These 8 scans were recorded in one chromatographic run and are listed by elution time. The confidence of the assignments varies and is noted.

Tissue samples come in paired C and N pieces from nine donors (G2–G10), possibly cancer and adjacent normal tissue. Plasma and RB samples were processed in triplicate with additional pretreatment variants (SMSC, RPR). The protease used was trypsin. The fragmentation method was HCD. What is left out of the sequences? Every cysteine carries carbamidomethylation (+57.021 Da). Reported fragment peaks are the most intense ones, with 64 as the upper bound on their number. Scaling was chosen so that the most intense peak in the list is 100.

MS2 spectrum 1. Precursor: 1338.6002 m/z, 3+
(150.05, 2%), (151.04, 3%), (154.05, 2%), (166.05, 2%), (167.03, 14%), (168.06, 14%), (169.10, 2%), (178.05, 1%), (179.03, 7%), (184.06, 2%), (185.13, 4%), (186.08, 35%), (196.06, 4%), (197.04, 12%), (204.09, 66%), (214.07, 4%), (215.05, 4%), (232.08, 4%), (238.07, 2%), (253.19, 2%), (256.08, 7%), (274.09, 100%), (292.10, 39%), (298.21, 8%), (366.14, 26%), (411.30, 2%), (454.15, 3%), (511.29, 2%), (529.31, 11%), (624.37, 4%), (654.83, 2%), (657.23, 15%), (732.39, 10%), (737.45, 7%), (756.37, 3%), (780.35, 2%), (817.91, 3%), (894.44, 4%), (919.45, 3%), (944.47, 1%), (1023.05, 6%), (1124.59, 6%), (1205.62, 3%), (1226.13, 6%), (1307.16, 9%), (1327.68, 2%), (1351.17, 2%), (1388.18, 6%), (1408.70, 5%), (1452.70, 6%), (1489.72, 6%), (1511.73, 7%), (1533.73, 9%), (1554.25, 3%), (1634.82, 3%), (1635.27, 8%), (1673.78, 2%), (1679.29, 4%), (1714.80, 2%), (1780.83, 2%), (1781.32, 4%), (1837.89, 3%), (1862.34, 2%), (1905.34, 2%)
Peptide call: no confident match
Measured neutral mass: 4012.779 Da

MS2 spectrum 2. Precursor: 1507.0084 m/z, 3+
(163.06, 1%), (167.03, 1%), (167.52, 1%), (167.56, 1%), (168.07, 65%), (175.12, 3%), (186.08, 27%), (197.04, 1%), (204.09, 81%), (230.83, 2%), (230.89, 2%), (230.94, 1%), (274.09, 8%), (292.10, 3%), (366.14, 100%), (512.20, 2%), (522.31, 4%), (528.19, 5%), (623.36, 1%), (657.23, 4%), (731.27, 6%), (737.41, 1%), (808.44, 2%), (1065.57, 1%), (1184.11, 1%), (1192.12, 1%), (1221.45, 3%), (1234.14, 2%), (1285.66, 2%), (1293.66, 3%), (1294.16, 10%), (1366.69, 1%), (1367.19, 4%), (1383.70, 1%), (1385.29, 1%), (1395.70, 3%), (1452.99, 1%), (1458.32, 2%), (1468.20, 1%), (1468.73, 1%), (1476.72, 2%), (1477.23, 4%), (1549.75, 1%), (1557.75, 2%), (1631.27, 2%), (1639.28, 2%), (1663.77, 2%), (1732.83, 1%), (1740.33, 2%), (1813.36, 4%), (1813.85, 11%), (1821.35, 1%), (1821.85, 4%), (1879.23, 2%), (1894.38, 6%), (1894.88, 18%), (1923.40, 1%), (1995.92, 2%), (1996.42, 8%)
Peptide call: LGLSFNSISAVDNGSLANTPHLR carrying about 2134 Da of N-glycan of unsettled composition, taking the precursor as the M+2 isotope peak
Estimated confidence: very likely
Measured neutral mass: 4518.003 Da
Peak identities:
(163.06, 1%) = none, (167.03, 1%) = none, (167.52, 1%) = none, (167.56, 1%) = none, (168.07, 65%) = ox HexNAc-2H2O, (175.12, 3%) = y1+, (186.08, 27%) = ox HexNAc-H2O, (197.04, 1%) = none, (204.09, 81%) = ox HexNAc, (230.83, 2%) = none, (230.89, 2%) = none, (230.94, 1%) = none, (274.09, 8%) = none, (292.10, 3%) = none, (366.14, 100%) = ox HexHexNAc, (512.20, 2%) = ox HexHexNAcFuc, (522.31, 4%) = y4+, (528.19, 5%) = ox Hex2HexNAc, (623.36, 1%) = y5+, (657.23, 4%) = none, (731.27, 6%) = none, (737.41, 1%) = y6+, (808.44, 2%) = y7+, (1065.57, 1%) = y10+, (1184.11, 1%) = none, (1192.12, 1%) = Y0++, (1221.45, 3%) = none, (1234.14, 2%) = none, (1285.66, 2%) = none, (1293.66, 3%) = Y1++, (1294.16, 10%) = none, (1366.69, 1%) = Y1+Fuc++, (1367.19, 4%) = Y1+Fuc++ iso1, (1383.70, 1%) = none, (1385.29, 1%) = none, (1395.70, 3%) = none, (1452.99, 1%) = none, (1458.32, 2%) = none, (1468.20, 1%) = none, (1468.73, 1%) = none, (1476.72, 2%) = none, (1477.23, 4%) = none, (1549.75, 1%) = none, (1557.75, 2%) = none, (1631.27, 2%) = none, (1639.28, 2%) = none, (1663.77, 2%) = none, (1732.83, 1%) = none, (1740.33, 2%) = none, (1813.36, 4%) = none, (1813.85, 11%) = none, (1821.35, 1%) = none, (1821.85, 4%) = none, (1879.23, 2%) = none, (1894.38, 6%) = none, (1894.88, 18%) = none, (1923.40, 1%) = none, (1995.92, 2%) = none, (1996.42, 8%) = none

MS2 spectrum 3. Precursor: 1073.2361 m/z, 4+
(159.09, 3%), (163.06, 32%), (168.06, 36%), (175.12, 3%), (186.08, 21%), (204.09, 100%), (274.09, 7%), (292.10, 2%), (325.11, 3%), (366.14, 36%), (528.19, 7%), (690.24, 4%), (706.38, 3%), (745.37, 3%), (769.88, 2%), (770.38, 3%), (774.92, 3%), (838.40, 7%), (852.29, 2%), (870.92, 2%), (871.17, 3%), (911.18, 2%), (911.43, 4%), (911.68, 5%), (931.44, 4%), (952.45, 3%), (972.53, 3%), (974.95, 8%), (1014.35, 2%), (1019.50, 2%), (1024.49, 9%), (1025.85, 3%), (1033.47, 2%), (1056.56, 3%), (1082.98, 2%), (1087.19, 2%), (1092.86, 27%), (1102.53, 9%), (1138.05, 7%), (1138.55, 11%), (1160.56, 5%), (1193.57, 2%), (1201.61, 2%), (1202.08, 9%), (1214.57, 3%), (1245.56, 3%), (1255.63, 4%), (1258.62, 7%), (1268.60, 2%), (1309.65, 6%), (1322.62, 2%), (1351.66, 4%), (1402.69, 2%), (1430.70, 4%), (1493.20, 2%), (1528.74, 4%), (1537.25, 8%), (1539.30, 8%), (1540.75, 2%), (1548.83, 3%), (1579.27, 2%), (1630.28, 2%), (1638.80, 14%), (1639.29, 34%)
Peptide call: VNGTWLQAGVVSWGEGCAQPNRPGIYTR, glycosylated (about 1216 Da of glycan, composition uncertain)
Estimated confidence: very likely
Measured neutral mass: 4288.915 Da
Peak identities:
(159.09, 3%) = Imm-W, (163.06, 32%) = none, (168.06, 36%) = ox HexNAc-2H2O, (175.12, 3%) = y1+, (186.08, 21%) = ox HexNAc-H2O, (204.09, 100%) = ox HexNAc, (274.09, 7%) = none, (292.10, 2%) = none, (325.11, 3%) = none, (366.14, 36%) = ox HexHexNAc, (528.19, 7%) = ox Hex2HexNAc, (690.24, 4%) = none, (706.38, 3%) = y6+, (745.37, 3%) = y13++, (769.88, 2%) = none, (770.38, 3%) = none, (774.92, 3%) = none, (838.40, 7%) = y15++, (852.29, 2%) = none, (870.92, 2%) = none, (871.17, 3%) = none, (911.18, 2%) = Y3++++, (911.43, 4%) = Y3++++ iso1, (911.68, 5%) = Y3++++ iso2, (931.44, 4%) = y16++, (952.45, 3%) = none, (972.53, 3%) = none, (974.95, 8%) = y17++, (1014.35, 2%) = none, (1019.50, 2%) = none, (1024.49, 9%) = y18++, (1025.85, 3%) = none, (1033.47, 2%) = none, (1056.56, 3%) = y9-NH3+, (1082.98, 2%) = none, (1087.19, 2%) = none, (1092.86, 27%) = Y1+++, (1102.53, 9%) = y20++, (1138.05, 7%) = y21++, (1138.55, 11%) = y21++ iso1, (1160.56, 5%) = Y2+++, (1193.57, 2%) = y22-NH3++, (1201.61, 2%) = none, (1202.08, 9%) = y22++, (1214.57, 3%) = Y3+++, (1245.56, 3%) = none, (1255.63, 4%) = none, (1258.62, 7%) = y23++, (1268.60, 2%) = Y4+++, (1309.65, 6%) = none, (1322.62, 2%) = Y5+++, (1351.66, 4%) = y24++, (1402.69, 2%) = none, (1430.70, 4%) = y26++, (1493.20, 2%) = none, (1528.74, 4%) = none, (1537.25, 8%) = Y0++, (1539.30, 8%) = none, (1540.75, 2%) = none, (1548.83, 3%) = none, (1579.27, 2%) = none, (1630.28, 2%) = none, (1638.80, 14%) = Y1++, (1639.29, 34%) = Y1++ iso1

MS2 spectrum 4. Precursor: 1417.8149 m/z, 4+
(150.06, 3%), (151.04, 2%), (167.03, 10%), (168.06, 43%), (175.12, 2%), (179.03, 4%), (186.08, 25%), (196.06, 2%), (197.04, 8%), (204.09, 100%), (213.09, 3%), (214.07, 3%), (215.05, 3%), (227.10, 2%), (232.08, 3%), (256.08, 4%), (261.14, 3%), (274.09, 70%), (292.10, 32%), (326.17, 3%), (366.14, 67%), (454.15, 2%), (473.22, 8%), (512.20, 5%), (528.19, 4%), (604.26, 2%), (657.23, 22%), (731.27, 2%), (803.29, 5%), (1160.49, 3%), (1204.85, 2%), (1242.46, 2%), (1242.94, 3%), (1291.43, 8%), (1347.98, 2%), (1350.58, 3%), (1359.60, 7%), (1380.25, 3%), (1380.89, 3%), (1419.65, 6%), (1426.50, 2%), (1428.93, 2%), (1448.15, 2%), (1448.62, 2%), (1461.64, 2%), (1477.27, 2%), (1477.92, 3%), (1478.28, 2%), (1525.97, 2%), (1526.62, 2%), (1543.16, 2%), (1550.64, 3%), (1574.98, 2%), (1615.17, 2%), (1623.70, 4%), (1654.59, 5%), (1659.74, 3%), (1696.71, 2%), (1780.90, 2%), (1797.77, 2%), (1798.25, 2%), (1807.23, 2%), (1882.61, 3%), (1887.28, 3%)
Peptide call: no peptide assigned
Measured neutral mass: 5667.230 Da

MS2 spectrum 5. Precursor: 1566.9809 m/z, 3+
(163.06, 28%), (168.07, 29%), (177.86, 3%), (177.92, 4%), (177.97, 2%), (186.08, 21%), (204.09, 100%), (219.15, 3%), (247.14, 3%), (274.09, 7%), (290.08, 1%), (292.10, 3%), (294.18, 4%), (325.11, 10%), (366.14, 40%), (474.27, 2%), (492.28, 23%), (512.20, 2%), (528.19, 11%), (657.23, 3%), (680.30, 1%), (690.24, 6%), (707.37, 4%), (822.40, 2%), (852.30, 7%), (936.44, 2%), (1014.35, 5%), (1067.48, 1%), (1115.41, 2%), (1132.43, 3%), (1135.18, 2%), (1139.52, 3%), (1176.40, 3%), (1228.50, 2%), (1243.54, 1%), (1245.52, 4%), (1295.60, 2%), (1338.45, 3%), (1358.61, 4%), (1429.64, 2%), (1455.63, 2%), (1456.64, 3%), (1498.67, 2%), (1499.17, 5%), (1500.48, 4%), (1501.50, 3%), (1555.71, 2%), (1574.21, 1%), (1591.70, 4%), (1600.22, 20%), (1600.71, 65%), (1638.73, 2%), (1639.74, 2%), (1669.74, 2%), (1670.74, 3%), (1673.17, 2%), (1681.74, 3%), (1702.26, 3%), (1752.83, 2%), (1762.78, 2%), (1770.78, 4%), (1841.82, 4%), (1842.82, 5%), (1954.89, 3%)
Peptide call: FVFDGNCEYILATDVCGVNDSQPTFK, glycosylated (about 1703 Da of glycan, composition uncertain)
Estimated confidence: very likely
Measured neutral mass: 4697.921 Da
Peak identities:
(163.06, 28%) = none, (168.07, 29%) = ox HexNAc-2H2O, (177.86, 3%) = none, (177.92, 4%) = none, (177.97, 2%) = none, (186.08, 21%) = ox HexNAc-H2O, (204.09, 100%) = ox HexNAc, (219.15, 3%) = a2+, (247.14, 3%) = b2+, (274.09, 7%) = none, (290.08, 1%) = internal-CE, (292.10, 3%) = none, (294.18, 4%) = y2+, (325.11, 10%) = none, (366.14, 40%) = ox HexHexNAc, (474.27, 2%) = y4-H2O+, (492.28, 23%) = y4+, (512.20, 2%) = none, (528.19, 11%) = ox Hex2HexNAc, (657.23, 3%) = none, (680.30, 1%) = b6+, (690.24, 6%) = none, (707.37, 4%) = y6+, (822.40, 2%) = y7+, (852.30, 7%) = none, (936.44, 2%) = y8+, (1014.35, 5%) = none, (1067.48, 1%) = none, (1115.41, 2%) = b9-NH3+, (1132.43, 3%) = b9+, (1135.18, 2%) = none, (1139.52, 3%) = none, (1176.40, 3%) = none, (1228.50, 2%) = b10-NH3+, (1243.54, 1%) = none, (1245.52, 4%) = b10+, (1295.60, 2%) = none, (1338.45, 3%) = none, (1358.61, 4%) = b11+, (1429.64, 2%) = b12+, (1455.63, 2%) = none, (1456.64, 3%) = none, (1498.67, 2%) = Y0++, (1499.17, 5%) = Y0++ iso1, (1500.48, 4%) = none, (1501.50, 3%) = none, (1555.71, 2%) = none, (1574.21, 1%) = none, (1591.70, 4%) = none, (1600.22, 20%) = Y1++, (1600.71, 65%) = Y1++ iso1, (1638.73, 2%) = y15+, (1639.74, 2%) = y15+ iso1, (1669.74, 2%) = none, (1670.74, 3%) = none, (1673.17, 2%) = none, (1681.74, 3%) = none, (1702.26, 3%) = none, (1752.83, 2%) = none, (1762.78, 2%) = none, (1770.78, 4%) = none, (1841.82, 4%) = none, (1842.82, 5%) = none, (1954.89, 3%) = none

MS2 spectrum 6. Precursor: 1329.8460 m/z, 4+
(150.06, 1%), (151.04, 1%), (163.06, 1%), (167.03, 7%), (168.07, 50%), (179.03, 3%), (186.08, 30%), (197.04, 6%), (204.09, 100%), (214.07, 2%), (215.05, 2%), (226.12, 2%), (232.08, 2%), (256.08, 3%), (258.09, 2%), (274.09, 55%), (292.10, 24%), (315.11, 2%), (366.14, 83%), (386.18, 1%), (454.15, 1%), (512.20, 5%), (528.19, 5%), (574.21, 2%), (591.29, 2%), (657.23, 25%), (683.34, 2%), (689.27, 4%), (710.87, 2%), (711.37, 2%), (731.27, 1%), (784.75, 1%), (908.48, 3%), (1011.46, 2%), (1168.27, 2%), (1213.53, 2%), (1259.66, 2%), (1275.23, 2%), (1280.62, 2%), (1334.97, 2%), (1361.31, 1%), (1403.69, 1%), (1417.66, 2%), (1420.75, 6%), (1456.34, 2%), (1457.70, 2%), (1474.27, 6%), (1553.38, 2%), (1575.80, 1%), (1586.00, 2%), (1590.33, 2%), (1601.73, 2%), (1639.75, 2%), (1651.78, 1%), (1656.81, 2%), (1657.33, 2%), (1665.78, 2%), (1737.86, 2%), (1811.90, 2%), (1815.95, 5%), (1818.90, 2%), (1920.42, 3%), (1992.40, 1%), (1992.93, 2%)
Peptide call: not identified
Measured neutral mass: 5315.355 Da

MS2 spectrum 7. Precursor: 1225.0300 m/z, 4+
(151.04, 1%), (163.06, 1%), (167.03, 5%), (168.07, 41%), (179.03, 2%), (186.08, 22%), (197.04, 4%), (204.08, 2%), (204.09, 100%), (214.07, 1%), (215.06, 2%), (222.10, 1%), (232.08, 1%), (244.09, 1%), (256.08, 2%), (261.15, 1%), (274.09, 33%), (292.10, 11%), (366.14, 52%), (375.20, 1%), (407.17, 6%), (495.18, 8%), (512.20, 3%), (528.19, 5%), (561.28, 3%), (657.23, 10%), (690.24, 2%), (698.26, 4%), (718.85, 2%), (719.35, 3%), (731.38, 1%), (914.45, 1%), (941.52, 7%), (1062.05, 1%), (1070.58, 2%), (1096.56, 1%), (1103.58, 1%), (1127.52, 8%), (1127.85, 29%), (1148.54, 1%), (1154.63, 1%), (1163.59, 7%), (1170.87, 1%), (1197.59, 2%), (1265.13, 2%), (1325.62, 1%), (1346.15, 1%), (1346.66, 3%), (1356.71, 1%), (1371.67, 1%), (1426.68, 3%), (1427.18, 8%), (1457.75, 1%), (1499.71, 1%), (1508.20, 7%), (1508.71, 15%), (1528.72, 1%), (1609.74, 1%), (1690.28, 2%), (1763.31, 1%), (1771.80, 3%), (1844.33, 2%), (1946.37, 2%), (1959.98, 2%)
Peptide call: not identified
Measured neutral mass: 4896.091 Da

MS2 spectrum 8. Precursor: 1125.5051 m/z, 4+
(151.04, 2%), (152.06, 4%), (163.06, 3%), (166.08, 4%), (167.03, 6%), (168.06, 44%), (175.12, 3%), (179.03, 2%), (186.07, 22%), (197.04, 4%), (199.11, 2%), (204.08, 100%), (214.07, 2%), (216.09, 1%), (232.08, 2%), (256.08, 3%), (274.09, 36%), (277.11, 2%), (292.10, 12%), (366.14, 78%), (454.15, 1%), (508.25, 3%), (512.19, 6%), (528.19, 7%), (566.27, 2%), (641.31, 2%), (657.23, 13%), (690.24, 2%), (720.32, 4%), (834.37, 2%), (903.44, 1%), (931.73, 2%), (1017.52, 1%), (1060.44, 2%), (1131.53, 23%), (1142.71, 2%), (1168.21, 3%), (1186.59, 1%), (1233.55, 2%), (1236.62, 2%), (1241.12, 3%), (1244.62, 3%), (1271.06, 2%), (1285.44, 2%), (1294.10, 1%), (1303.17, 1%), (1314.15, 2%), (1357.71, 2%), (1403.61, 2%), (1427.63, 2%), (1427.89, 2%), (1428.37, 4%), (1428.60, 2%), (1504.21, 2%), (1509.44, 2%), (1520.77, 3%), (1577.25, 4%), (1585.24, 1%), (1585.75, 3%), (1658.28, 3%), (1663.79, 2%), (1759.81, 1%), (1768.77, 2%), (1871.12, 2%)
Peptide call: LLNTTDVYLLPSLNPDGFER, glycosylated (about 2222 Da of glycan, composition uncertain)
Estimated confidence: very likely
Measured neutral mass: 4497.991 Da
Peak identities:
(151.04, 2%) = none, (152.06, 4%) = none, (163.06, 3%) = none, (166.08, 4%) = none, (167.03, 6%) = none, (168.06, 44%) = ox HexNAc-2H2O, (175.12, 3%) = y1+, (179.03, 2%) = none, (186.07, 22%) = ox HexNAc-H2O, (197.04, 4%) = none, (199.11, 2%) = none, (204.08, 100%) = ox HexNAc, (214.07, 2%) = none, (216.09, 1%) = none, (232.08, 2%) = none, (256.08, 3%) = none, (274.09, 36%) = ox NeuAc-H2O, (277.11, 2%) = internal-FE, (292.10, 12%) = ox NeuAc, (366.14, 78%) = ox HexHexNAc, (454.15, 1%) = none, (508.25, 3%) = y4+, (512.19, 6%) = ox HexHexNAcFuc, (528.19, 7%) = ox Hex2HexNAc, (566.27, 2%) = y10++, (641.31, 2%) = b6-NH3+, (657.23, 13%) = ox HexHexNAcNeuAc, (690.24, 2%) = none, (720.32, 4%) = y6+, (834.37, 2%) = y7+, (903.44, 1%) = b8-NH3+, (931.73, 2%) = none, (1017.52, 1%) = none, (1060.44, 2%) = none, (1131.53, 23%) = y10+, (1142.71, 2%) = none, (1168.21, 3%) = none, (1186.59, 1%) = none, (1233.55, 2%) = none, (1236.62, 2%) = none, (1241.12, 3%) = none, (1244.62, 3%) = y11+, (1271.06, 2%) = none, (1285.44, 2%) = none, (1294.10, 1%) = none, (1303.17, 1%) = none, (1314.15, 2%) = none, (1357.71, 2%) = y12+, (1403.61, 2%) = none, (1427.63, 2%) = none, (1427.89, 2%) = none, (1428.37, 4%) = none, (1428.60, 2%) = none, (1504.21, 2%) = Y4++, (1509.44, 2%) = none, (1520.77, 3%) = y13+, (1577.25, 4%) = none, (1585.24, 1%) = Y5++, (1585.75, 3%) = Y5++ iso1, (1658.28, 3%) = none, (1663.79, 2%) = none, (1759.81, 1%) = none, (1768.77, 2%) = none, (1871.12, 2%) = none